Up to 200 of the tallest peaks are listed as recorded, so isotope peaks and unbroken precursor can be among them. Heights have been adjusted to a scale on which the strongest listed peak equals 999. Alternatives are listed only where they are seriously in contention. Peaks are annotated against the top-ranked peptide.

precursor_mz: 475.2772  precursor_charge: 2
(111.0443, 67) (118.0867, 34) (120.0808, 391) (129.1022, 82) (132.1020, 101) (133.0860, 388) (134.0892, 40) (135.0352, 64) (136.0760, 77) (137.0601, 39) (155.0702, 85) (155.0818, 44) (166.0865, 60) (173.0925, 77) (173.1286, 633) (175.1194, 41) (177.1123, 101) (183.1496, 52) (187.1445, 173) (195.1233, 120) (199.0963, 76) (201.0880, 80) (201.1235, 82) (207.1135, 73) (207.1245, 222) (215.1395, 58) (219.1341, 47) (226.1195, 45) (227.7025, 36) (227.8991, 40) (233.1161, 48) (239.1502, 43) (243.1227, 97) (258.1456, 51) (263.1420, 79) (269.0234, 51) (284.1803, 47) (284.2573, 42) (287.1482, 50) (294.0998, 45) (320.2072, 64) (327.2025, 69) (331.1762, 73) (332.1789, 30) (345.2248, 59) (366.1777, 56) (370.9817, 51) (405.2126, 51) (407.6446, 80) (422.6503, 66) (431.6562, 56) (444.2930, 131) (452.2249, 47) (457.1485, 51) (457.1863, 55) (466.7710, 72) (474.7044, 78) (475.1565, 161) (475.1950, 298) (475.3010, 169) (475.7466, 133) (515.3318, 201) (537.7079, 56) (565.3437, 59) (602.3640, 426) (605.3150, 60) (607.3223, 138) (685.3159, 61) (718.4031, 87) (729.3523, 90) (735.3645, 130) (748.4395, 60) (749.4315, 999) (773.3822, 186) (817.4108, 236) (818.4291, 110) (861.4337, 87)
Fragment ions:
Imm-F: 120.0808
a2: 173.1286
y1: 175.1194
b2: 201.1235
internal SAV: 258.1456
y3: 345.2248
internal FSAV: 405.2126
y4: 444.2930
y5: 515.3318
y6: 602.3640
y7: 749.4315
Possible peptides: {"SLFSAVVAR": "confident, 99%"}
Chemical formula: C43H72N12O12
Monoisotopic mass: 948.5393 Da
Mass error: +0.6 ppm
Intensity explained: 35%
Bonds covered: 6 of 8
Protein's organism: Homo sapiens
Order not shown by the fragments: S1-L2, V7-A8

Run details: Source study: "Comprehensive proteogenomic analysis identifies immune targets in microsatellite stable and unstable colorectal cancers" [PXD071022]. The material is from Homo sapiens. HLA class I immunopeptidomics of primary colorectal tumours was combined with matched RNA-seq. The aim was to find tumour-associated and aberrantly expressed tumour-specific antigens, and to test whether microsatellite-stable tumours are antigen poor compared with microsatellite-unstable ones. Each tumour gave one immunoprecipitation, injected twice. Recorded for this sample: material: primary tumor tissue (colon); clinical group: colorectal adenocarcinoma; extract: HLA class I peptides (W6/32 immunoprecipitation). The analysis was done without digesting the sample with a protease. Measurements were performed with Orbitrap Ascend as the instrument.